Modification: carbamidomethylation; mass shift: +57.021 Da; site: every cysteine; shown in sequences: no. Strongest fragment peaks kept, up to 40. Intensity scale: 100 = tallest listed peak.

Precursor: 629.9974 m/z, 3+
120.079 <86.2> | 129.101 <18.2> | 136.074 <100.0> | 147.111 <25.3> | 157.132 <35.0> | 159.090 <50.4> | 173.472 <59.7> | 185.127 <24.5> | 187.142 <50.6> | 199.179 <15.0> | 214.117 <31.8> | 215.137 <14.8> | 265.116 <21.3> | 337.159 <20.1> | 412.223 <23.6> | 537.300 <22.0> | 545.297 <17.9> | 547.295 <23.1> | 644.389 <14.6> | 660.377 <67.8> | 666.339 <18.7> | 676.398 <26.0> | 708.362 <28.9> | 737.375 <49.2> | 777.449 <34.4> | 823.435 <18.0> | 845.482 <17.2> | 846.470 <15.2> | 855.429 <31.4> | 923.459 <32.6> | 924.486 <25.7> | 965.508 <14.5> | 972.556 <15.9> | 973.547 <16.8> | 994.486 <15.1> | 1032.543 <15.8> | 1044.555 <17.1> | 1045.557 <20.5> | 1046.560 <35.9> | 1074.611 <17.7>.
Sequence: GHAAPILYAAWAEAGYVK
Reliability: 99%
Lower-ranked matches: none found
Formula: C90H130N22O23
Calculated mass: 1886.9679 Da
Mass error: +1.3 ppm
Share of listed intensity explained: 42%
Neutral mass: 1886.970 Da
Identified fragments: 147.11 = y1, 537.30 = y5, 666.34 = y6, 737.38 = y7, 923.46 = y8, 994.49 = y9, 337.16 = b4, 547.30 = b6, 660.38 = b7, 823.44 = b8, 412.22 = b8²⁺, 965.51 = b10, 129.10 = y1-H2O, 136.07 = imm. Y, 159.09 = imm. W

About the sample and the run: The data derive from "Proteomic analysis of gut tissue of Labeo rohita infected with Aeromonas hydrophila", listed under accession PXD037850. Sample organism: Labeo rohita. Sample conditions: material: intestine tissue; treatment: vehicle (PBS injection); time: 48 hours post infection. Proteins were digested with trypsin. The instrument was Orbitrap Fusion, and the fragmentation method was HCD.